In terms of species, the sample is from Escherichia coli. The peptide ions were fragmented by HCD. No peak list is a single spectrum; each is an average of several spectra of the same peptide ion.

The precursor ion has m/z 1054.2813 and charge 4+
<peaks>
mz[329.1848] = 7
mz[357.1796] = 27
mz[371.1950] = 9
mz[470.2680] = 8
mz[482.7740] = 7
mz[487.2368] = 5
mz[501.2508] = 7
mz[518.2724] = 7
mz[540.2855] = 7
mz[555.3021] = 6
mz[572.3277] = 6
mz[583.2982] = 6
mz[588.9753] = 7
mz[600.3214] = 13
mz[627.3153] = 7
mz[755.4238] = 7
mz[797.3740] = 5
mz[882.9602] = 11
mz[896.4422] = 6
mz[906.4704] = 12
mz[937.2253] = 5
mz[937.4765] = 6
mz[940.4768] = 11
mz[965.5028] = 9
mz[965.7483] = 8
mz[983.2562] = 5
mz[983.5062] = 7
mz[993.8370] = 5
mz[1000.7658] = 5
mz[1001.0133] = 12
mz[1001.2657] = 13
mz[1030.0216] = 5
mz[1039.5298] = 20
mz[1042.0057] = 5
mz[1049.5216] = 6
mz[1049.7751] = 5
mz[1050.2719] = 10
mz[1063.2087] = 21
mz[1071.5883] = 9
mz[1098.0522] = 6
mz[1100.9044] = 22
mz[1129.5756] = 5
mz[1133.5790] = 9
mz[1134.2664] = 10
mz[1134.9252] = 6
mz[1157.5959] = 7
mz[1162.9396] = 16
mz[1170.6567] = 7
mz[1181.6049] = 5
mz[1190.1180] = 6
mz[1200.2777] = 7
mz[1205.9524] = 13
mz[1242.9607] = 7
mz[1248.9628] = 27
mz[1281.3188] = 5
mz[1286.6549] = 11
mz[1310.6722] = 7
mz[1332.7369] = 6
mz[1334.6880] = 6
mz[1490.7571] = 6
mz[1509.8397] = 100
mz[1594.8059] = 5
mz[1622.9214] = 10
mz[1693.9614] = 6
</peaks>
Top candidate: VDAAIEESVIAHMNELLIALSDDAELSREDRYTLQQR (fairly high, 90%)
Formula: C179H293N51O64S
Backbone bonds with an ion: 16 of 36
Order not shown by the fragments: V1-D2, S8-V9, M13-L17, L20-D22, A24-E29, R31-R37
Ions assigned:
<peaks>
mz[329.1848] = 7 [a4+]
mz[357.1796] = 27 [b4+]
mz[371.1950] = 9 [internal DAAI]
mz[470.2680] = 8 [b5+]
mz[482.7740] = 7 [y7++]
mz[487.2368] = 5 [unknown]
mz[501.2508] = 7 [unknown]
mz[518.2724] = 7 [unknown]
mz[540.2855] = 7 [y8++]
mz[555.3021] = 6 [unknown]
mz[572.3277] = 6 [unknown]
mz[583.2982] = 6 [unknown]
mz[588.9753] = 7 [y14+++]
mz[600.3214] = 13 [unknown]
mz[627.3153] = 7 [y15+++]
mz[755.4238] = 7 [unknown]
mz[797.3740] = 5 [b8-H2O+]
mz[882.9602] = 11 [y14++]
mz[896.4422] = 6 [b9-H2O+]
mz[906.4704] = 12 [unknown]
mz[937.2253] = 5 [unknown]
mz[937.4765] = 6 [unknown]
mz[940.4768] = 11 [y15++]
mz[965.5028] = 9 [unknown]
mz[965.7483] = 8 [unknown]
mz[983.2562] = 5 [unknown]
mz[983.5062] = 7 [unknown]
mz[993.8370] = 5 [y25+++]
mz[1000.7658] = 5 [y35++++]
mz[1001.0133] = 12 [y35++++ isotope]
mz[1001.2657] = 13 [y35++++ 2nd isotope]
mz[1030.0216] = 5 [unknown]
mz[1039.5298] = 20 [y26+++]
mz[1042.0057] = 5 [unknown]
mz[1049.5216] = 6 [unknown]
mz[1049.7751] = 5 [parent-H2O++++]
mz[1050.2719] = 10 [unknown]
mz[1063.2087] = 21 [y27+++]
mz[1071.5883] = 9 [unknown]
mz[1098.0522] = 6 [y18++]
mz[1100.9044] = 22 [y28+++]
mz[1129.5756] = 5 [unknown]
mz[1133.5790] = 9 [y19++]
mz[1134.2664] = 10 [unknown]
mz[1134.9252] = 6 [unknown]
mz[1157.5959] = 7 [unknown]
mz[1162.9396] = 16 [y30+++]
mz[1170.6567] = 7 [unknown]
mz[1181.6049] = 5 [y20-NH3++]
mz[1190.1180] = 6 [y20++]
mz[1200.2777] = 7 [unknown]
mz[1205.9524] = 13 [y31+++]
mz[1242.9607] = 7 [unknown]
mz[1248.9628] = 27 [y32+++]
mz[1281.3188] = 5 [unknown]
mz[1286.6549] = 11 [y33+++]
mz[1310.6722] = 7 [unknown]
mz[1332.7369] = 6 [unknown]
mz[1334.6880] = 6 [unknown]
mz[1490.7571] = 6 [unknown]
mz[1509.8397] = 100 [unknown]
mz[1594.8059] = 5 [unknown]
mz[1622.9214] = 10 [unknown]
mz[1693.9614] = 6 [unknown]
</peaks>